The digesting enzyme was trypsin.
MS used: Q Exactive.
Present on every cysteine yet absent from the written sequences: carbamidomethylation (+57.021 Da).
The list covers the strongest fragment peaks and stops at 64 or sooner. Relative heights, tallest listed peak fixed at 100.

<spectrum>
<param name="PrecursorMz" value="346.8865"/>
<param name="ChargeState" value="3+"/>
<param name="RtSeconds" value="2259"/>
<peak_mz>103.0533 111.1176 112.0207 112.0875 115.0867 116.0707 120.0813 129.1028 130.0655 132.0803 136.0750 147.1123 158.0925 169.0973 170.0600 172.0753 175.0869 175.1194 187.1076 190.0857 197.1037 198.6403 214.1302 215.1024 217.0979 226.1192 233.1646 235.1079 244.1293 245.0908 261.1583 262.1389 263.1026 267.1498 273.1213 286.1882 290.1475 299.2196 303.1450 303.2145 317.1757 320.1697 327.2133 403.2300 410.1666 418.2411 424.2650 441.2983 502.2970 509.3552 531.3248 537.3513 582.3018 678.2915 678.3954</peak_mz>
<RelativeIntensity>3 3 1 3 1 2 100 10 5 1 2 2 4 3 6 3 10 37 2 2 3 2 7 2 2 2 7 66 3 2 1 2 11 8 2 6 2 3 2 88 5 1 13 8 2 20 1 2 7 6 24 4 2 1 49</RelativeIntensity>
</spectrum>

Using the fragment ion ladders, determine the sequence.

Precursor at m/z 346.8865 and 3+, hence neutral mass 1037.638 Da.

Beginning at water plus a proton (19.018), read the y ions from the C-terminus:
y1 175.1194: +156.1016 = R
y2 290.1475: +115.0281 = D
y3 403.2300: +113.0825 = L/I
y4 502.2970: +99.0670 = V
From the last y ion up to MH+: 536.35 = a stretch that the mass alone does not identify

Here is the b series, read from the N-terminus and starting from a proton (1.007):
b2 214.1302: +213.1229 = a gap consistent with G + R, or N + V
b3 327.2133: +113.0831 = L/I
b4 424.2650: +97.0517 = P
b5 537.3513: +113.0863 = L/I

That gives <213.1229>LPLVLDR; these steps do not settle the rest. I and L are not distinguished.

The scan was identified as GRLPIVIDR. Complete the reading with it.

GR weighs 213.123, for the gap of 213.1229.
Peptide mass: 1037.635 Da (calculated).

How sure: 99%
Annotated peaks: y1 (175.1194); y2 (290.1475); y3 (403.2300); y4 (502.2970); b2 (214.1302); b3 (327.2133); b4 (424.2650); b5 (537.3513); y1-NH3 (158.0925); y2-NH3 (273.1213); b2-NH3 (197.1037); a3 (299.2196); a5 (509.3552); imm. R-NH3 (112.0875)